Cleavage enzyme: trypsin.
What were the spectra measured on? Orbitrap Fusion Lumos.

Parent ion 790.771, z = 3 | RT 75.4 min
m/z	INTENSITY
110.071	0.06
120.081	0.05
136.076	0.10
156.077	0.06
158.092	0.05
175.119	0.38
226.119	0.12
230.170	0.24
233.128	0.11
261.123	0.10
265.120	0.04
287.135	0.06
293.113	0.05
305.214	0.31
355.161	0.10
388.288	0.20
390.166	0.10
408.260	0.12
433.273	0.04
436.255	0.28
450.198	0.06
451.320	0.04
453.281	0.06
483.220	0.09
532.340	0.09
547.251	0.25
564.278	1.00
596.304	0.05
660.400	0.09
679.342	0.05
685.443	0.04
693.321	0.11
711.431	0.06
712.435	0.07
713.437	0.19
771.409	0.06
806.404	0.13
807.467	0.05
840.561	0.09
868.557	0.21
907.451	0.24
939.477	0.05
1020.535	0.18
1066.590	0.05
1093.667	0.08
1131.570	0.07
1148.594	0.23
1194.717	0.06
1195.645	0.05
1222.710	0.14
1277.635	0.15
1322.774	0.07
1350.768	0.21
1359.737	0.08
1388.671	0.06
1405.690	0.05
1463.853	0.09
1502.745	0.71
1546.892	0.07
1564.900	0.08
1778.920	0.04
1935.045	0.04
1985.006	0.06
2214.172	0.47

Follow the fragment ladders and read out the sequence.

A precursor at m/z 790.771 with charge 3+ means a neutral mass of 2369.291 Da.

y ladder (C-terminus first), start = water + proton (19.018):
y1 175.119: +156.101 = R
y 564.278: +389.159 = an unassigned stretch
y 693.321: +129.043 = E
y 806.404: +113.083 = L/I
y 907.451: +101.047 = T
y 1020.535: +113.084 = L/I
y 1148.594: +128.059 = Q
y 1277.635: +129.041 = E
y 1405.690: +128.055 = Q
y 1502.745: +97.055 = P
y 1935.045: +432.300 = K(+304.21)
Gap from the last y ion to MH+: 435.25 = M with the terminal +304.21

b fragments, read from the N-terminus, starting with one proton (1.007):
b1 436.255: +435.248 = M with the terminal +304.21
b2 868.557: +432.302 = K(+304.21)
b4 1093.667: +225.110 = a gap that could be P + Q
b5 1222.710: +129.043 = E
b6 1350.768: +128.058 = Q
b7 1463.853: +113.085 = L/I
b8 1564.900: +101.047 = T

Reading, N- to C-terminus: [TMTpro]-MK[TMTpro]PQEQLTLE[gap 389.159]R (unresolved stretches are given as masses). Read L as L or I.

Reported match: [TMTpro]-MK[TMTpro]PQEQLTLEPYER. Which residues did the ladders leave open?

PYE accounts for the 389.159 gap (calc. 389.159).
The whole peptide comes to 2369.291 Da, against 2369.291 measured.

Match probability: 0.99
Peaks accounted for:
136.08  imm Y
158.09  y1-NH3
175.12  y1
226.12  PQ internal
233.13  PY-CO internal
261.12  PY internal
265.12  YE-CO internal
287.14  y2-NH3
293.11  YE internal
305.21  tag ion
355.16  PQE internal
390.17  EPY internal
408.26  a1
436.26  b1
450.20  y3-NH3
483.22  PQEQ internal
547.25  y4-NH3
564.28  y4
596.30  PQEQL internal
693.32  y5
806.40  y6
840.56  a2
868.56  b2
907.45  y7
1020.54  y8
1093.67  b4
1131.57  y9-NH3
1148.59  y9
1194.72  a5
1222.71  b5
1277.64  y10
1322.77  a6
1350.77  b6
1388.67  y11-NH3
1405.69  y11
1463.85  b7
1502.75  y12
1546.89  b8-H2O
1564.90  b8
1935.05  y13